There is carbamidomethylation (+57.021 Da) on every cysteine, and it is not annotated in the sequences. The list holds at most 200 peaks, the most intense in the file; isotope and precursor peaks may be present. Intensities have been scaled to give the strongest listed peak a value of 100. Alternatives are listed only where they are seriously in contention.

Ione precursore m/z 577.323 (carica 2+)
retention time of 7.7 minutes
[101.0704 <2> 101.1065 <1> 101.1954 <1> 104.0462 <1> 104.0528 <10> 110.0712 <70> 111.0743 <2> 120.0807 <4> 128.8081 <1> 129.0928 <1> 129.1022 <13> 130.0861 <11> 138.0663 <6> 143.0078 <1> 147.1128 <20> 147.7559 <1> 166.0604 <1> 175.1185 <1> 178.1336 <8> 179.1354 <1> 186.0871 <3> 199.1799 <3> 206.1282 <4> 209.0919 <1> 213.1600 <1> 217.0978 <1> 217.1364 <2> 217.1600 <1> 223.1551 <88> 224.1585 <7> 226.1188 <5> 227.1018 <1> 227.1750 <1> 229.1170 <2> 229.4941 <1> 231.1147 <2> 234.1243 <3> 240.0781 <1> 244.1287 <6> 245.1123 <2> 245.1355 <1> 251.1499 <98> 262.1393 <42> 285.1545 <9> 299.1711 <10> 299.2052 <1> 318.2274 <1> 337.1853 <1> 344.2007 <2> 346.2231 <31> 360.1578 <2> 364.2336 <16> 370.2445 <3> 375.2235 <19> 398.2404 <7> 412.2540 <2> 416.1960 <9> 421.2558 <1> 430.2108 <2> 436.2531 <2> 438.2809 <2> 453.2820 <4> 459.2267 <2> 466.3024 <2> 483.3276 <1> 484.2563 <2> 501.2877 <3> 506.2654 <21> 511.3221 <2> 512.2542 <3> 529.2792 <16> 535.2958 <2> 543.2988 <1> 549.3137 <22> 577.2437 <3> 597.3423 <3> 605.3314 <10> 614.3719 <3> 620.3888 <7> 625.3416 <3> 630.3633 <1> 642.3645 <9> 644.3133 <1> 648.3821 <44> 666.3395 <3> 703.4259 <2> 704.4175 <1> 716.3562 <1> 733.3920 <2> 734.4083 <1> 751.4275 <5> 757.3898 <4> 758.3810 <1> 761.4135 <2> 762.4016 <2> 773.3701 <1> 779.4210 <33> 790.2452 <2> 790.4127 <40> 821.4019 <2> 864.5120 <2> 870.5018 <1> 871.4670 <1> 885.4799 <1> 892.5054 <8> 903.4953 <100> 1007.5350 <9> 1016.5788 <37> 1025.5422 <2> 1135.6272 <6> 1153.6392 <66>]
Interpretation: HLIGQVMIDK
Conf.: near certain
Next best: none found
PTMs: none
Chemical formula: C51H88N14O14S
Calculated mass: 1152.6325 Da
Bonds covered: 9 of 9
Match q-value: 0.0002
Observed mass: 1152.631 Da
Order not fixed by the main ion series: none
Labelled peaks:
m/z 101.0704: Imm-Q
m/z 101.1065: Imm-K
m/z 104.0528: Imm-M
m/z 110.0712: Imm-H
m/z 111.0743: Imm-H isotope
m/z 129.1022: y1-H2O
m/z 130.0861: y1-NH3
m/z 147.1128: y1
m/z 186.0871: internal GQ
m/z 199.1799: internal LI-CO
m/z 223.1551: a2
m/z 224.1585: a2 isotope
m/z 227.1750: internal LI
m/z 229.1170: internal ID
m/z 231.1147: internal VM
m/z 244.1287: y2-H2O
m/z 245.1123: y2-NH3
m/z 251.1499: b2
m/z 262.1393: y2
m/z 285.1545: internal GQV
m/z 299.1711: internal IGQ
m/z 344.2007: internal VMI
m/z 346.2231: b3-H2O
m/z 360.1578: internal MID
m/z 364.2336: b3
m/z 375.2235: y3
m/z 398.2404: internal IGQV
m/z 412.2540: internal LIGQ
m/z 416.1960: internal GQVM
m/z 421.2558: b4
m/z 459.2267: internal VMID
m/z 506.2654: y4
m/z 549.3137: b5
m/z 605.3314: y5
m/z 620.3888: a6
m/z 648.3821: b6
m/z 733.3920: y6
m/z 751.4275: a7
m/z 761.4135: b7-H2O
m/z 762.4016: b7-NH3
m/z 779.4210: b7
m/z 790.4127: y7
m/z 864.5120: a8
m/z 885.4799: y8-H2O
m/z 892.5054: b8
m/z 903.4953: y8
m/z 1007.5350: b9
m/z 1016.5788: y9
m/z 1153.6392: precursor

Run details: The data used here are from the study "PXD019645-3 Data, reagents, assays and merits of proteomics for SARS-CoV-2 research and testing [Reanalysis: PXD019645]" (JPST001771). Sample conditions: material: cells. The sample was digested using trypsin. What were the spectra measured on? Orbitrap Fusion Lumos.